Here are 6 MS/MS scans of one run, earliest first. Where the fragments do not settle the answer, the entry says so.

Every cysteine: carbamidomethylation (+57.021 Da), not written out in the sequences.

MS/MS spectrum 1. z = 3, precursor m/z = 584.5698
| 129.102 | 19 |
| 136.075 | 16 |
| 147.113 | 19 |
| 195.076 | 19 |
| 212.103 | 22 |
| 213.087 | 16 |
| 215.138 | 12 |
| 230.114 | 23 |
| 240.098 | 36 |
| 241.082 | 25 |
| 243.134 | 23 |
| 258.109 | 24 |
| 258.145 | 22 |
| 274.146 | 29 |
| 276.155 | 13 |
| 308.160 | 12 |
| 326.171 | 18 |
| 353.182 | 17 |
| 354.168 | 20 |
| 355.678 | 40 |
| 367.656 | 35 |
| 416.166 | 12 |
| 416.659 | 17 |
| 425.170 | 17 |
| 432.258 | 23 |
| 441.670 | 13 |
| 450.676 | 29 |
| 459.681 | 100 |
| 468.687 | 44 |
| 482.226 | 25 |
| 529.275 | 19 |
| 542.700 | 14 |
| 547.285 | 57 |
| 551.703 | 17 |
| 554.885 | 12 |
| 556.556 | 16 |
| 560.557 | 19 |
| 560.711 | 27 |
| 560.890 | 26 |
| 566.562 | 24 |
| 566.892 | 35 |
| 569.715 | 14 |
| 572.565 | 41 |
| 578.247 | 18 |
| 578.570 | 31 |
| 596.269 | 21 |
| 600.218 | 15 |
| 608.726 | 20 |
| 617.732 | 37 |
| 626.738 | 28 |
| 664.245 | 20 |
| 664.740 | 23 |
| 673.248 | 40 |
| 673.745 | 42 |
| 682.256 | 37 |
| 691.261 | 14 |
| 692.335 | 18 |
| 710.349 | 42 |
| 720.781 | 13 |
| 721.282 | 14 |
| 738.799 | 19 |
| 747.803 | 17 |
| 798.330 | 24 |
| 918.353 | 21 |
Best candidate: QEIENSDSDYDREK, carrying an aluminium ion in place of three protons (+23.958 Da) at an undetermined site [fairly confident]
Peak labels: 147.113 = y1 +K, 276.155 = y2 +E, 432.258 = y3 +R, 547.285 = y4 +D, 274.146 = y4 2+, 710.349 = y5 +Y, 355.678 = y5 2+, 425.170 = y6 2+ +D(+23.96), 468.687 = y7 2+ +S, 569.715 = y9 2+ +SD, 626.738 = y10 2+ +N, 691.261 = y11 2+ +E, 747.803 = y12 2+ +I, 258.109 = b2 +QE, 129.102 = y1-H2O, 258.145 = y2-H2O, 529.275 = y4-H2O, 692.335 = y5-H2O, 416.166 = y6-H2O 2+, 416.659 = y6-NH3 2+, 918.353 = y7-H2O, 459.681 = y7-H2O 2+, 560.711 = y9-H2O 2+, 617.732 = y10-H2O 2+, 682.256 = y11-H2O 2+, 738.799 = y12-H2O 2+, 240.098 = b2-H2O, 241.082 = b2-NH3, 353.182 = b3-H2O, 354.168 = b3-NH3, 482.226 = b4-H2O, 596.269 = b5-H2O, 798.330 = b7-H2O, 230.114 = a2, 578.570 = precursor-H2O 3+, 215.138 = int EI-CO, 243.134 = int EI, 136.075 = imm. Y

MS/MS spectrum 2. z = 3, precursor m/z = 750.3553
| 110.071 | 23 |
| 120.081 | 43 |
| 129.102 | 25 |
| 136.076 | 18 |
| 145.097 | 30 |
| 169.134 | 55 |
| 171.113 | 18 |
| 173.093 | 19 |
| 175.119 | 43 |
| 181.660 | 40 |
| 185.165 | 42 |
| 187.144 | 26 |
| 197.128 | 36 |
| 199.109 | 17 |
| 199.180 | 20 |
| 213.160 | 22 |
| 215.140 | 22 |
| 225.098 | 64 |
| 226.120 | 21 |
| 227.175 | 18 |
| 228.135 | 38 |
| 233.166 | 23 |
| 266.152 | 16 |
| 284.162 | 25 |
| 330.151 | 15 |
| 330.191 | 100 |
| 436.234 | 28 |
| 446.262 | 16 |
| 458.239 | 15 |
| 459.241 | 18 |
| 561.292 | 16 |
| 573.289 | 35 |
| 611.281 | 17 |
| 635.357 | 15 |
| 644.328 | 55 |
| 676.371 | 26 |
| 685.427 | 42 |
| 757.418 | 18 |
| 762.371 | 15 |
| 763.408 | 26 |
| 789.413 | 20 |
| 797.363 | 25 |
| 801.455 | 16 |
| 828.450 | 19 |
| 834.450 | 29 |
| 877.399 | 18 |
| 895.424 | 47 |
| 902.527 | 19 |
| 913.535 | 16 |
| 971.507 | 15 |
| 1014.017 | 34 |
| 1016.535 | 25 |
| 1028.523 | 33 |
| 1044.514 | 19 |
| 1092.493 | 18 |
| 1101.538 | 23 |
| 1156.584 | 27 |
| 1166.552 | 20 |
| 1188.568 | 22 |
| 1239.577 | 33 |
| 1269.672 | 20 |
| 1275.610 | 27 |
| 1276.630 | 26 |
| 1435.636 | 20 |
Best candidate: AGVMTPVSACSSGSEAIAHAW(+3.99)R [fairly confident]
Elemental formula: C93H149N29O32S2; Theoretical neutral mass: 2248.0365 Da; Precursor error: +3.4 ppm; Residues the ladder does not order: A1-V3, M4-T5, P6-V7, S8-A9, S14-E15, A20-W21
Peak labels: 175.119 = y1 +R, 436.234 = y3 +AW(+3.99), 573.289 = y4 +H, 644.328 = y5 +A, 757.418 = y6 +I, 828.450 = y7 +A, 1044.514 = y9 +SE, 1101.538 = y10 +G, 1188.568 = y11 +S, 1275.610 = y12 +S, 1435.636 = y13 +C, 797.363 = y15 2+ +SA, 895.424 = y17 2+ +PV, 228.135 = b3 +AGV, 266.152 = int PVS-H2O, 284.162 = int PVS, 330.151 = int MTP, 110.071 = imm. H

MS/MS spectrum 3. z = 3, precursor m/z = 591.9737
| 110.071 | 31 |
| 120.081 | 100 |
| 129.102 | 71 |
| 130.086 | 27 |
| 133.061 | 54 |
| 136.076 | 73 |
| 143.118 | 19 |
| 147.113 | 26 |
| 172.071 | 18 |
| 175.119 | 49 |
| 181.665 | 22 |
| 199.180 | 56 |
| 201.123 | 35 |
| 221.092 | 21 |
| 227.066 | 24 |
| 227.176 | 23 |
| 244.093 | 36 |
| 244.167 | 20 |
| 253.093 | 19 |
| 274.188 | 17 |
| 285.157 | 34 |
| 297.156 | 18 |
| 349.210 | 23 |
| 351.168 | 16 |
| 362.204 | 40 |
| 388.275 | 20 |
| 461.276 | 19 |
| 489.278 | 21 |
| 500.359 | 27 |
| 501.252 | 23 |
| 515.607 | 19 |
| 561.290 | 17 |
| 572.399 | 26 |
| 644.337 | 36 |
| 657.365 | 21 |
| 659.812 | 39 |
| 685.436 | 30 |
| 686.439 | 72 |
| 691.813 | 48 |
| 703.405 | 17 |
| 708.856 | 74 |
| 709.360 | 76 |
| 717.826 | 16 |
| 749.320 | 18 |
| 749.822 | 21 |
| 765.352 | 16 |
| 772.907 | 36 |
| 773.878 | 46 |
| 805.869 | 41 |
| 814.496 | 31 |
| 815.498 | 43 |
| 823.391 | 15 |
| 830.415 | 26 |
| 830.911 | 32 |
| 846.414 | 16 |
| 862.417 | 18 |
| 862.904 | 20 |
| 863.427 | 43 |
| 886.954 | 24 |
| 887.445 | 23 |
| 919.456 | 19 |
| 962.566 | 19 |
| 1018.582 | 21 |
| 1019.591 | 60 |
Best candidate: MAGLQPAGAICEIVSQK selected as M+1 [fairly confident]
Elemental formula: C75H129N21O24S2; Theoretical neutral mass: 1771.8961 Da; Residues the ladder does not order: M1-Q5, P6-I10, E12-I13, S15-Q16
Peak labels: 147.113 = y1 +K, 362.204 = y3 +SQ, 461.276 = y4 +V, 703.405 = y6 +EI, 863.427 = y7 +C, 501.252 = b5, 129.102 = y1-H2O, 130.086 = y1-NH3, 846.414 = y7-NH3, 886.954 = precursor 2+

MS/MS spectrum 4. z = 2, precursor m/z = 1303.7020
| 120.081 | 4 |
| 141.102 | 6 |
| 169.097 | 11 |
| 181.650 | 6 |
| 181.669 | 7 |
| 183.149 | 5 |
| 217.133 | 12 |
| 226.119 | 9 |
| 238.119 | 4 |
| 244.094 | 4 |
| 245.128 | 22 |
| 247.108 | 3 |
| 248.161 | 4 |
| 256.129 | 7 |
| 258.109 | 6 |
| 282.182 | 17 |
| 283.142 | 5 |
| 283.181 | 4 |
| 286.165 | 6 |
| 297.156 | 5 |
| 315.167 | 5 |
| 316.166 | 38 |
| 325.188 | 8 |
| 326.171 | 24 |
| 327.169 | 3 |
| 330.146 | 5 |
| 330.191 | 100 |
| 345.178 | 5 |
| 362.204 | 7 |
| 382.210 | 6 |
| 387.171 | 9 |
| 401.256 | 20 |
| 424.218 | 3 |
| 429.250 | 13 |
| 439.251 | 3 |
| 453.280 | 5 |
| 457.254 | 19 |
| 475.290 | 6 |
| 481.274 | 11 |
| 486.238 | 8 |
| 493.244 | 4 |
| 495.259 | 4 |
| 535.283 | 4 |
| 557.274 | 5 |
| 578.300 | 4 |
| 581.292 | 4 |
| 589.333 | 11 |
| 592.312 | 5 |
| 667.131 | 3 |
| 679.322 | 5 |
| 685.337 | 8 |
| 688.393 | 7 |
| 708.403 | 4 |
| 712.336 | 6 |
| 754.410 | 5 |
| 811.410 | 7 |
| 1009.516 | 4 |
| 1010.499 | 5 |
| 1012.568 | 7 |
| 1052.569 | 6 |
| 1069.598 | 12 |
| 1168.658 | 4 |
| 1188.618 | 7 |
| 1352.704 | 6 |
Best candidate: FPALPLDPSAMVAQVGPQVVNINTK [confident]
Elemental formula: C118H192N30O34S; Theoretical neutral mass: 2605.3938 Da; Precursor error: -1.7 ppm; Termini: one end was not made by the enzyme; Residues the ladder does not order: F1-P2, P5-D7, P8-A10, M11-Q14, P17-V19, T24-K25
Peak labels: 248.161 = y2 +TK, 362.204 = y3 +N, 475.290 = y4 +I, 589.333 = y5 +N, 688.393 = y6 +V, 1012.568 = y9 +PQV, 1069.598 = y10 +G, 1168.658 = y11 +V, 245.128 = b2 +FP, 316.166 = b3 +A, 429.250 = b4 +L, 754.410 = b7 +PLD, 1009.516 = b10 +PSA, 345.178 = y3-NH3, 1052.569 = y10-NH3, 217.133 = a2, 401.256 = a4, 238.119 = int PSA-H2O, 256.129 = int PSA, 282.182 = int PAL, 283.142 = int GPQ, 325.188 = int PQV, 326.171 = int PLD, 382.210 = int QVGP, 387.171 = int PSAM, 486.238 = int PSAMV, 557.274 = int PSAMVA, 581.292 = int PLDPSA, 120.081 = imm. F

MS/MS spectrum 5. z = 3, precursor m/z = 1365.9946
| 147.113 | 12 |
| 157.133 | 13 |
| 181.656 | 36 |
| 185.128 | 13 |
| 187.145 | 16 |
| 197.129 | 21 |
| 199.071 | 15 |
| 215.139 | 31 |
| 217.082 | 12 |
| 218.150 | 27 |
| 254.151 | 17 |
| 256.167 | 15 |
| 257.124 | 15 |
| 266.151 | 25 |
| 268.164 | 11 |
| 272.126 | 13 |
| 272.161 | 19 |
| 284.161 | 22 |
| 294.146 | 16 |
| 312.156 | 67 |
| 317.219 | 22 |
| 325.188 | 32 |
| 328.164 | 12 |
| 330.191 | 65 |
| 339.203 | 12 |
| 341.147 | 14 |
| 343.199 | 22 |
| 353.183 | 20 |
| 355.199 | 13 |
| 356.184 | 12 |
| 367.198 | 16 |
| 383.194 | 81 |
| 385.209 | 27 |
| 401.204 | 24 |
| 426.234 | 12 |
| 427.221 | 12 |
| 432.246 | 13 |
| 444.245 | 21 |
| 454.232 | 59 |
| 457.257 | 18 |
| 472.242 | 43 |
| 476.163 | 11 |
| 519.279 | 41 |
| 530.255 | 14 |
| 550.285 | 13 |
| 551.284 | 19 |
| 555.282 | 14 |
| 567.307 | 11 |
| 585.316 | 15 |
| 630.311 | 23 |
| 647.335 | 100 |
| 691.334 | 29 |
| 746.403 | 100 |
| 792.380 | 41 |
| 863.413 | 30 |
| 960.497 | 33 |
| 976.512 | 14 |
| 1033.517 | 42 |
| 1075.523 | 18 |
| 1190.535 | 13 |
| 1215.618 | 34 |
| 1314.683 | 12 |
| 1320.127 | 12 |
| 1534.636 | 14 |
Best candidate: ESLAAITTAQQLATELDDEYVSTEHVM(+15.99)VGLATGDSDVAK selected as M+1 [fairly confident]
Elemental formula: C173H280N44O68S; Theoretical neutral mass: 4093.9525 Da; Residues the ladder does not order: E1-S2, L3-A4, I6-V28, G29-L30, G33-D34
Peak labels: 147.113 = y1 +K, 218.150 = y2 +A, 317.219 = y3 +V, 432.246 = y4 +D, 519.279 = y5 +S, 691.334 = y7 +GD, 792.380 = y8 +T, 863.413 = y9 +A, 1033.517 = y11 +GL, 217.082 = b2 +ES, 401.204 = b4 +LA, 472.242 = b5 +A, 1215.618 = y13-CH4SO, 199.071 = b2-H2O, 312.156 = b3-H2O, 383.194 = b4-H2O, 454.232 = b5-H2O, 444.245 = a5, 254.151 = int SLA-H2O, 256.167 = int LAA, 272.161 = int SLA, 328.164 = int AQQ, 343.199 = int SLAA

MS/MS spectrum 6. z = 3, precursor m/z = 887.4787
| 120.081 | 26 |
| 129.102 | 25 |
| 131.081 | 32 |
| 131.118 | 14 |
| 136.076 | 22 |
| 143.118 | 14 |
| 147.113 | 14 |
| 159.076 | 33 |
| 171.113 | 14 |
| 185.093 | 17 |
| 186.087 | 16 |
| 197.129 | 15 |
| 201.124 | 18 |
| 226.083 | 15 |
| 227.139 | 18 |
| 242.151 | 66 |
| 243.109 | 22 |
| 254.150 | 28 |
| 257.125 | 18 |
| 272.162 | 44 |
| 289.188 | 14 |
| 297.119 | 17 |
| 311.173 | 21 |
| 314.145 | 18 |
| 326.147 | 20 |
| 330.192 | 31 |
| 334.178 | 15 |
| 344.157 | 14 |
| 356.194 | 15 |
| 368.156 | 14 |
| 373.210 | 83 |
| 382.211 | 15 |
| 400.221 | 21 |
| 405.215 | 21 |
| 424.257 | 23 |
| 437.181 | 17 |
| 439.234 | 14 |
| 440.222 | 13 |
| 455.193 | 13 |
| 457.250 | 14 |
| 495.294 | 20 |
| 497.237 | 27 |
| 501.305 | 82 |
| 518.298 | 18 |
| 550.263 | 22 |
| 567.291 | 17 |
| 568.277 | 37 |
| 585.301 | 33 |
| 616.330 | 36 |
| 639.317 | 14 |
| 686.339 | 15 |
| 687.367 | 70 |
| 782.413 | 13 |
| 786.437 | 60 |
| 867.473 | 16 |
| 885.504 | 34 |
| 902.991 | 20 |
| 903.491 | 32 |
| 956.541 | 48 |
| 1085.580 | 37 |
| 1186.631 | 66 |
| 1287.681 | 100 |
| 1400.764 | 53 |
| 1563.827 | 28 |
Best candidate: none found

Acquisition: Organism(s): Mycobacterium tuberculosis H37Rv. The digestion used trypsin. Mass spectrometer used: Orbitrap Eclipse.